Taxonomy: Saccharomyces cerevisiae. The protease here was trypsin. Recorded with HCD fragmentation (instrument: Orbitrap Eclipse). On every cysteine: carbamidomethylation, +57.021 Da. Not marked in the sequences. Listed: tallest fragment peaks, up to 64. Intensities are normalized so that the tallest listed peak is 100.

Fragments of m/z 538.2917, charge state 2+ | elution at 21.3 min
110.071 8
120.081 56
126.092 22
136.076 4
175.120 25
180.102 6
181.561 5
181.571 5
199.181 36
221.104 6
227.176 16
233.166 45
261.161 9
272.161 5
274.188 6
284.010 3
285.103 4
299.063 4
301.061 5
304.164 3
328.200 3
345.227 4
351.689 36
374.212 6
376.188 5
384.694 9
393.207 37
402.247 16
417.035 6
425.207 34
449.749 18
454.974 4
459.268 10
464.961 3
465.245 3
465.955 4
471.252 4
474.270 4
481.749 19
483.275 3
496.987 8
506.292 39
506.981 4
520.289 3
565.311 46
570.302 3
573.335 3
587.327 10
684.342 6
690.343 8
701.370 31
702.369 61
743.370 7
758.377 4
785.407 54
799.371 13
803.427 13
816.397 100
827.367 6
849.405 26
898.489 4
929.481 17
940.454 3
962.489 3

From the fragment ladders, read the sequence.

The precursor ion (m/z 538.2917, charge 2+) has a neutral mass of 1074.569 Da.

The y-ion series, read from the C-terminus, with a start of 19.018 (water plus a proton):
y1 175.120: +156.102 = R
y2 274.188: +99.068 = V
y3 402.247: +128.059 = Q
y4 565.311: +163.064 = Y
y5 702.369: +137.058 = H
y6 849.405: +147.036 = M(+15.99)
y7 962.489: +113.084 = L/I
From the final y ion to the whole peptide (MH+): 113.09 = L/I

b ions in order from the N-terminus, measured from a proton (1.007):
b2 227.176: +226.169 = tentatively L/I + L/I
b3 374.212: +147.036 = M(+15.99)

With a calculated mass of 1074.564 Da, LLM[Oxidation]HYQVR is the matched peptide. The ladders do not distinguish L from I.

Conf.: 0.99
Fragment assignments: Imm-H 110.071, Imm-Y 136.076, y1 175.120, a2 199.181, b2 227.176, y2 274.188, y5^2+ 351.689, b3 374.212, y6-CH4SO^2+ 393.207, y3 402.247, y6^2+ 425.207, y7-CH4SO^2+ 449.749, y7^2+ 481.749, precursor-CH4SO^2+ 506.292, y4 565.311, y5 702.369, y6-CH4SO 785.407, y6 849.405, y7-CH4SO 898.489, y7 962.489